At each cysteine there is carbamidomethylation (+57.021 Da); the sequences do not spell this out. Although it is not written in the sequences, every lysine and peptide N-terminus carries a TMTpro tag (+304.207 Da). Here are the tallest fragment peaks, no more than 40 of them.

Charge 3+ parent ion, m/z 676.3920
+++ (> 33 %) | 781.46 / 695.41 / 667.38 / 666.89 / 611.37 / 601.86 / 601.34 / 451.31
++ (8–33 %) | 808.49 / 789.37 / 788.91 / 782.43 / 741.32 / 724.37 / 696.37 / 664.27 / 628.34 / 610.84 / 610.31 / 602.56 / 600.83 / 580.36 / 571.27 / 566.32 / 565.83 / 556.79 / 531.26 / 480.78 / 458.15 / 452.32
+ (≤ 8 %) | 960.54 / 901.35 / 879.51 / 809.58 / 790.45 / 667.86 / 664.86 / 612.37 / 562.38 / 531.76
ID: TIEIQATSALDEK (near certain)
Calculated monoisotopic mass: 2026.1443 Da
Precursor error: +4.8 ppm
Bond coverage: 7 of 12
What each peak is:
451.31  y1
452.32  y1 M+1
480.78  b6++
531.26  b7++
562.38  y2-H2O
565.83  b8-H2O++
580.36  y2
601.34  b9-H2O++
610.31  b9++
666.89  b10++
695.41  y3
696.37  y3 M+1
724.37  b11++
788.91  b12++
808.49  y4
809.58  y4 M+1
879.51  y5
960.54  b6

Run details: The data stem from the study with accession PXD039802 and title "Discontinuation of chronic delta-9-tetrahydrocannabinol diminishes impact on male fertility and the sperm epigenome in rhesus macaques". Sample organism: Macaca mulatta. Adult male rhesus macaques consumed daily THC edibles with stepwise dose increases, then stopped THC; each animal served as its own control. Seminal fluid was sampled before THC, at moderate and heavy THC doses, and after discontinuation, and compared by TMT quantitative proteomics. Sample conditions: run type: fraction series; material: seminal fluid; mixed conditions: pre-THC, moderate THC, heavy THC and post-discontinuation samples plus pooled reference. The protease here was trypsin. Mass spectrometer used: Orbitrap Fusion. Expect fragment mass errors of up to 0.5 m/z.